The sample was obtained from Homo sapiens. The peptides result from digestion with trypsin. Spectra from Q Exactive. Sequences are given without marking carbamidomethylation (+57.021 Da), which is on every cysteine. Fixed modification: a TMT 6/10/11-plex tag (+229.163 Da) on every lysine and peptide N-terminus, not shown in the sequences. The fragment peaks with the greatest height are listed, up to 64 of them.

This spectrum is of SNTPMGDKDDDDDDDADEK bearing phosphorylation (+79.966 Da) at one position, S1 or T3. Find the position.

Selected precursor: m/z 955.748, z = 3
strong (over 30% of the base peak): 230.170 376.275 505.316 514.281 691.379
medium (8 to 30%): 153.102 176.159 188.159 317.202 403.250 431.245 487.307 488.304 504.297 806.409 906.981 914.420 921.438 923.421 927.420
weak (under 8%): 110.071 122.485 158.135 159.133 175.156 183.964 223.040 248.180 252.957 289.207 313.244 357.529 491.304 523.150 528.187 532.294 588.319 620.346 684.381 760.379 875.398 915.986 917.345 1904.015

The observation of b1 at 317.202 and b2 at 431.245 is consistent with T3 and inconsistent with S1. The position is T3, as in SNT(+79.97)PMGDKDDDDDDDADEK.

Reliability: 99%
Peak annotations: 230.170 cleaved tag, 289.207 a1, 317.202 b1, 376.275 y1, 403.250 a2, 431.245 b2, 487.307 y2-H2O, 505.316 y2, 514.281 b3-H3PO4, 588.319 internal-DKD, 620.346 y3, 691.379 y4, 806.409 y5, 914.420 b7-H3PO4, 921.438 y6, 927.420 y12²⁺